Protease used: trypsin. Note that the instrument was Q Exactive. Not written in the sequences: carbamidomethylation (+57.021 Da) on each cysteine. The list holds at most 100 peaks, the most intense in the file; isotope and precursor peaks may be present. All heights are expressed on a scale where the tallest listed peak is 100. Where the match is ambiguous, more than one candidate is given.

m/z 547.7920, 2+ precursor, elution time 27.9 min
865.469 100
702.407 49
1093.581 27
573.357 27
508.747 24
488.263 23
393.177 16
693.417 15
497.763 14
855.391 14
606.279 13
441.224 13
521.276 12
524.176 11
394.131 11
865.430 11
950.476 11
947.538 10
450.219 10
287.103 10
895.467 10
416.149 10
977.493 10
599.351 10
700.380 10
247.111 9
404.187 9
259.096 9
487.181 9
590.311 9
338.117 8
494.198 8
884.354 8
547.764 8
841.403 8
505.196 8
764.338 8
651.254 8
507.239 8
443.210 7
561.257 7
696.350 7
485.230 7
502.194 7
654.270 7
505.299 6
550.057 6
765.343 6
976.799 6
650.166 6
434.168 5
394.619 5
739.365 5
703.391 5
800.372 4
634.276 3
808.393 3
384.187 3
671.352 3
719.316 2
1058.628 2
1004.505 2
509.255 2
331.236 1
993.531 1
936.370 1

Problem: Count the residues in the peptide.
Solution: Residues: 9.

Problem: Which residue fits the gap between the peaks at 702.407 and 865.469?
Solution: The gap comes to 163.062. The residue that fits is tyrosine (Y), residue mass 163.063.

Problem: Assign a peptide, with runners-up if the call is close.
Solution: TQYEEIALK
Chance of being right: 0.99

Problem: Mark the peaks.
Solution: 865.469: y7, 702.407: y6, 573.357: y5, 488.263: y8-H2O++, 393.177: b3, 505.196: b4-NH3, 764.338: b6, 651.254: b5, 765.343: b6 13C, 331.236: y3, 993.531: y8